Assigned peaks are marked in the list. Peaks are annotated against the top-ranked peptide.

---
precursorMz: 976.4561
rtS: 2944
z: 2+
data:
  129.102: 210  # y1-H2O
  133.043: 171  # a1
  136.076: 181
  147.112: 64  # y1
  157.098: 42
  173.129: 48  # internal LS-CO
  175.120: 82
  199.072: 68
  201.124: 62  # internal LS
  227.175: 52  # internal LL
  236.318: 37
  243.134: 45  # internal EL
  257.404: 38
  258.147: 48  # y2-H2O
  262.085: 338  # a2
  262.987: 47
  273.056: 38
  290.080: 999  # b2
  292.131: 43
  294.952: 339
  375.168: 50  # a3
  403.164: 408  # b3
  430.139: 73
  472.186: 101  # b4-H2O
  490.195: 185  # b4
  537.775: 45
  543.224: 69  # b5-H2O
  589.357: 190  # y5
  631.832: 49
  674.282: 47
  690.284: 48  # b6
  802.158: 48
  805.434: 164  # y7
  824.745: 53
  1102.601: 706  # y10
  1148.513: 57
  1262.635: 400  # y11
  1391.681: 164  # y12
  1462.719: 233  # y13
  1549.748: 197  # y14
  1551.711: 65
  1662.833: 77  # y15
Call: C(cam)ELSAEC(cam)PSLTDSLLEK
Confidence in the match: 99%
Mods: carbamidomethylation on C1 and carbamidomethylation on C7 | Monoisotopic mass: 1950.8914 Da | Precursor mass error: +3.2 ppm | Explained intensity: 79% | Species: Homo sapiens | Neutral mass: 1950.898 Da | Stretches of unproven order: C1-E2, P8-L10, T11-D12, S13-E16

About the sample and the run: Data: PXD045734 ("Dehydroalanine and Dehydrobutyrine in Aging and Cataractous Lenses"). Sample organism: Homo sapiens. The study quantifies dehydroalanine and dehydrobutyrine modifications on human lens proteins as a function of donor age and age-related nuclear cataract. Lenses from donors of different age groups, with or without cataract, were dissected into regions and fractionated by solubility before label-free proteomics. Conditions of this sample: material: lens fiber cells; extract: urea-insoluble fraction; lens region: outer nucleus. The protein sample was treated with trypsin for digestion. Recorded with HCD fragmentation (instrument: Q Exactive).